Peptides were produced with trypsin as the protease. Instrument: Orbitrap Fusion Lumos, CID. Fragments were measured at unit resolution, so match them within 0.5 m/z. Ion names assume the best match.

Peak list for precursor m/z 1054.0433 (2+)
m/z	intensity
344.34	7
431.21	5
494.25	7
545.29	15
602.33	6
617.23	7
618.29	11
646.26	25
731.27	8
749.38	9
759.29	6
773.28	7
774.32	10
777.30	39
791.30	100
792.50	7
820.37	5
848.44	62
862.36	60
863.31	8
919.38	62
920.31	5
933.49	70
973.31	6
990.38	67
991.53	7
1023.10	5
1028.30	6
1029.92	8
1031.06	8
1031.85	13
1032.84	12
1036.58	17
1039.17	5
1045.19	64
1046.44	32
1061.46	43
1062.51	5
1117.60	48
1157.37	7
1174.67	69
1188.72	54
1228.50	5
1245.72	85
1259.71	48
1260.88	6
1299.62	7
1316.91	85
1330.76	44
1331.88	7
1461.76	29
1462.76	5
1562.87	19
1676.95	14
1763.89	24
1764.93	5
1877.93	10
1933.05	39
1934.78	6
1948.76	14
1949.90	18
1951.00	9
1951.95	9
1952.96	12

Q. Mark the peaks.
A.
494.25 → y4
791.30 → y7
862.36 → y8
933.49 → y9
1117.60 → y11
1188.72 → y12
1259.71 → y13
1330.76 → y14
1461.76 → y15
731.27 → y15^2
1562.87 → y16
1676.95 → y17
1763.89 → y18
344.34 → b1
431.21 → b2
545.29 → b3
646.26 → b4
777.30 → b5
848.44 → b6
919.38 → b7
990.38 → b8
1061.46 → b9
1174.67 → b10
1245.72 → b11
1316.91 → b12
1933.05 → b18
774.32 → y7-NH3
759.29 → b5-H2O
973.31 → b8-NH3
1228.50 → b11-NH3
1299.62 → b12-NH3
618.29 → a4
749.38 → a5
820.37 → a6
1045.19 → p-H2O^2
863.31 → y8 13C
920.31 → b7 13C
991.53 → b8 13C
1062.51 → b9 13C
1260.88 → y13 13C
1331.88 → y14 13C
1462.76 → y15 13C
1764.93 → y18 13C

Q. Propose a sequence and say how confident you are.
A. (tmt)-NSNTMAAAALAAPSLGFDR
Posterior probability: 99%
Other possibilities: n/a

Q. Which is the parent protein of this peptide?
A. Aspartate dehydrogenase domain-containing protein (Aspdh, Q9DCQ2), residues 194 to 212.

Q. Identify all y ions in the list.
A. y4, y7, y8, y9, y11, y12, y13, y14, y15, y16, y17 and y18.

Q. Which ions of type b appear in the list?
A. b1, b2, b3, b4, b5, b6, b7, b8, b9, b10, b11, b12 and b18.